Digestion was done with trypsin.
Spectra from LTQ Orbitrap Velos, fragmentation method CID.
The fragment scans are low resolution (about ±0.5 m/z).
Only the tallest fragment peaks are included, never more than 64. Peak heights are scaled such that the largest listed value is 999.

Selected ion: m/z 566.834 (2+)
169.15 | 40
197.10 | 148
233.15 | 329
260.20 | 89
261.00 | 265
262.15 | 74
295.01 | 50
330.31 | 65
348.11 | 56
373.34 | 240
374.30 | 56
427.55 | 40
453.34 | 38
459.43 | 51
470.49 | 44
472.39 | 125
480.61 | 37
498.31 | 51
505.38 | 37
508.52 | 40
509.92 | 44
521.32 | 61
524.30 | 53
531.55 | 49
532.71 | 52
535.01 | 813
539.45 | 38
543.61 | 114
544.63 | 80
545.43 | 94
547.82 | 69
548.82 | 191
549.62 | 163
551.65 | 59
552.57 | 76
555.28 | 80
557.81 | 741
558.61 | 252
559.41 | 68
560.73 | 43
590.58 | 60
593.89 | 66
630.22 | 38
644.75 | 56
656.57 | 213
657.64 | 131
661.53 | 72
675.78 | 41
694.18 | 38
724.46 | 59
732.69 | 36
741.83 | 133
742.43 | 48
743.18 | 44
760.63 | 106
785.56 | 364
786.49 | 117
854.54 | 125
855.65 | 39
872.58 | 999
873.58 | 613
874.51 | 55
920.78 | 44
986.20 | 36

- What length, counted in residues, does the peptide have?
  It contains 10 residues.

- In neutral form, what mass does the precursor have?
  Using (m/z − 1.00728) × 2, the mass is 1131.653 Da.

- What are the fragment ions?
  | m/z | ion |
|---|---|
| 260.20 | y(2) |
| 373.34 | y(3) |
| 472.39 | y(4) |
| 543.61 | y(5) |
| 656.57 | y(6) |
| 785.56 | y(7) |
| 872.58 | y(8) |
| 348.11 | b(3) |
| 854.54 | y(8)-H2O |
| 330.31 | b(3)-H2O |
| 742.43 | b(7)-H2O |
| 233.15 | a(2) |
| 557.81 | parent-H2O++ |
| 374.30 | y(3) M+1 |
| 786.49 | y(7) M+1 |

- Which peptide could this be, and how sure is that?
  1. M(ox)LSELAVILK | 0.99